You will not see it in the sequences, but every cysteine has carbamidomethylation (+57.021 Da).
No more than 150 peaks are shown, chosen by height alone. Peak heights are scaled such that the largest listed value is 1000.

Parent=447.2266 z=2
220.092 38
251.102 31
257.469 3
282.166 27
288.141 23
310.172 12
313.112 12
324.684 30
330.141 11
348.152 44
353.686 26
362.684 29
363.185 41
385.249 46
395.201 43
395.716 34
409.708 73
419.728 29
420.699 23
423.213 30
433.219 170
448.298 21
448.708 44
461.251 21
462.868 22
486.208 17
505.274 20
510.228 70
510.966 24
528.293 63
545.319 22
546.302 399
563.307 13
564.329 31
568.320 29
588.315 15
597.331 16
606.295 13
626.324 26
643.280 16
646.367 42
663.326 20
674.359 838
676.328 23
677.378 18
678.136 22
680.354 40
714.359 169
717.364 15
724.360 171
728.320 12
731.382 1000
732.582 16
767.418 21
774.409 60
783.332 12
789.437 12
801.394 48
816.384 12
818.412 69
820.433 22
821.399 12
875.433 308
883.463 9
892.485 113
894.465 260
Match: RFELQGSG (98%)
Calculated mass: 892.4403 Da | Precursor mass error: -1.8 ppm | Cleavages seen: 5 of 7 | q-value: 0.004 | Specificity: one end was not made by the enzyme | Order taken from the database: R1-E3
Assigned peaks:
220.09 → y(3)
330.14 → y(4)-H2O
348.15 → y(4)
409.71 → b(7)²⁺
433.22 → b(3)
528.29 → b(4)-H2O
546.30 → b(4)
646.37 → a(5)
674.36 → b(5)
714.36 → b(6)-NH3
731.38 → b(6)
801.39 → b(7)-NH3
818.41 → b(7)

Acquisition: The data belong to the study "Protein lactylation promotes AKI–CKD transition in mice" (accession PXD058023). Source species: Mus musculus. Enzyme used for proteolysis: trypsin. The measurements were made on timsTOF Pro. The software merged each recognised isotope cluster into one peak at charge 1.